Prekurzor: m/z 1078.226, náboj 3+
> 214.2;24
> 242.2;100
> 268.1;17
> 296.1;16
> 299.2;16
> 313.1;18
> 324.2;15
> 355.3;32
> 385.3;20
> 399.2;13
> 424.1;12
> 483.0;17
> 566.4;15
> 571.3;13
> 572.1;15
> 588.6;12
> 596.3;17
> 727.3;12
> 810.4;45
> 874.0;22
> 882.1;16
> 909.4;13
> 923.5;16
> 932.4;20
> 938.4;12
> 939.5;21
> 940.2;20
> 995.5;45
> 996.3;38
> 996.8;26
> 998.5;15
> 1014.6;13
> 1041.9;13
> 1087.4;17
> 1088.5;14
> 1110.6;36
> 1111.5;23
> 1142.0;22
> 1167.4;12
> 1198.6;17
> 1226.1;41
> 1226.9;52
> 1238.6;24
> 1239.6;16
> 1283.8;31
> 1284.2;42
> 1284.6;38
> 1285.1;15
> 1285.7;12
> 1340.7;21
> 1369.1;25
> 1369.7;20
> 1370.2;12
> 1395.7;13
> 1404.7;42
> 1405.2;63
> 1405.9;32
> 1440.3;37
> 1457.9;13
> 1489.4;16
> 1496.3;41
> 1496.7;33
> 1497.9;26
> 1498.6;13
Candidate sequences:
  IQLAAGIDGIQYVQFDYVKN[Deamidated]GQPEQAPLR, 0.55
  IQLAAGIDGIQYVQFDYVKNGQ[Deamidated]PEQAPLR, 0.40
Same sequence; the site is what is uncertain.
Neutral mass: 3231.656 Da
Fragment annotation, taking the likeliest candidate:
  385.3 y(3)
  810.4 y(7)
  938.4 y(8)
  995.5 y(9)
  1110.6 y(10)
  1238.6 y(11)
  882.1 y(15)²⁺
  588.6 y(15)³⁺
  1226.1 y(21)²⁺
  1283.8 y(22)²⁺
  1340.7 y(23)²⁺
  1369.1 y(24)²⁺
  1404.7 y(25)²⁺
  1496.3 y(27)²⁺
  242.2 b(2)
  355.3 b(3)
  566.4 y(5)-H2O
  939.5 b(17)-H2O²⁺
  214.2 a(2)
  1111.5 y(10)+i
  1239.6 y(11)+i

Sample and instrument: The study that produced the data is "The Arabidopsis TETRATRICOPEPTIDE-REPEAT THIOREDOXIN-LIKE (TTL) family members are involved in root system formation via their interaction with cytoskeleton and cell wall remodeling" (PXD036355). In terms of species, the sample is from Arabidopsis thaliana. The study examines how TTL3 and related TTL family members in Arabidopsis control lateral root formation, brassinosteroid response and cell wall properties. For proteomics, TTL3-GFP complexes were immunoprecipitated from seedlings and compared with free GFP controls to identify interacting proteins. Sample details: material: seedlings (2-week-old); extract: anti-GFP immunoprecipitate. The digest was prepared with trypsin. Analysis was carried out on Orbitrap Fusion. Fragments were measured at unit resolution, so match them within 0.5 m/z.